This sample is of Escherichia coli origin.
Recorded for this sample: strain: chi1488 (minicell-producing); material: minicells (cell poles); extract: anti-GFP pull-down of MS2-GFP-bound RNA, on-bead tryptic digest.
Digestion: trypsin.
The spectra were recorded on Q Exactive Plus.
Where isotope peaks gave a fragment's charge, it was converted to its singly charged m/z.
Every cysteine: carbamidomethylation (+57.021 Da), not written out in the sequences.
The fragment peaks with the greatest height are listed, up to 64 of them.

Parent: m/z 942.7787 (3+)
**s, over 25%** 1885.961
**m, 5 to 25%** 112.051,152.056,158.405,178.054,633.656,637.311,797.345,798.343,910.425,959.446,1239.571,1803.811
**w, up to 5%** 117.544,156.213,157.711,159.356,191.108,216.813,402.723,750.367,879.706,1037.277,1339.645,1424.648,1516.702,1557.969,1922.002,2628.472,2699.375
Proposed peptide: PSRPVQYEGGGADTTATDIICPMYAR
Confidence in the match: 60%
Alternative assignments: another sequence or form (prob. 40%)
Peaks accounted for: y5+ at 637.311; y6+ at 797.345; y7+ at 910.425; b15+ at 1516.702; b18+ at 1803.811